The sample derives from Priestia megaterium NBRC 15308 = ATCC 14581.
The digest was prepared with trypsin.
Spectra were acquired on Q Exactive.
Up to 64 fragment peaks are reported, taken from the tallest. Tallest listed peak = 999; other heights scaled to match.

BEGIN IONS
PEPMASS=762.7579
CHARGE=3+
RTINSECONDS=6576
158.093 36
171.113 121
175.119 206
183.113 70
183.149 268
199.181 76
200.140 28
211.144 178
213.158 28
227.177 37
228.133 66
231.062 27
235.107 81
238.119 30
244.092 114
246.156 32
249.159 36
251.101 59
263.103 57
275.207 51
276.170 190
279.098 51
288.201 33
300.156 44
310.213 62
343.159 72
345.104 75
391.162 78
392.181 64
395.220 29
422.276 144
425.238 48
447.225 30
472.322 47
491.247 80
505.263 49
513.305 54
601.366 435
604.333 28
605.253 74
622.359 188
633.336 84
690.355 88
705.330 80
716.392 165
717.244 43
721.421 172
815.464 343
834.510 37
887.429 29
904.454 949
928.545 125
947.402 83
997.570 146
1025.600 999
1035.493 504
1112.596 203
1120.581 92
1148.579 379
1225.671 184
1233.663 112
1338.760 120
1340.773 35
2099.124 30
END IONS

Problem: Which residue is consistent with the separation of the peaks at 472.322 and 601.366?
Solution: The two peaks differ by 129.044; this matches glutamate (E), residue mass 129.043.

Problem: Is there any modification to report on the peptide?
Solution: No, nothing to report.

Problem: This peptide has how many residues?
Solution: A total of 20 residues.

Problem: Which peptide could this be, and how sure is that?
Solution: RFSIEGVDMLIPLVDELIAR (confident, 99%)

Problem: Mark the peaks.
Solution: y1 at 175.119, y2 at 246.156, y4 at 472.322, y5 at 601.366, y6 at 716.392, y7 at 815.464, y8 at 928.545, y9 at 1025.600, y9^2 at 513.305, b5 at 633.336, b6 at 690.355, b7^2 at 395.220, b8 at 904.454, b9 at 1035.493, b10 at 1148.579, y1-17 at 158.093, b8-17 at 887.429, a10 at 1120.581, internal IP-28 at 183.149, internal LI-28 at 199.181, internal IP at 211.144, internal LV at 213.158, internal LI at 227.177, internal FS at 235.107, internal IEG at 300.156, internal PLV at 310.213, internal PLVD at 425.238
Probable co-eluting peptide: LGGDDFDQVIIDYLVAEFKK [z=3] - b2 at 171.113, b3 at 228.133, y2 at 275.207, b4 at 343.159, y3 at 422.276, b6 at 605.253, y5 at 622.359, y6 at 721.421, y7 at 834.510, y8 at 997.570, y9 at 1112.596, y11 at 1338.760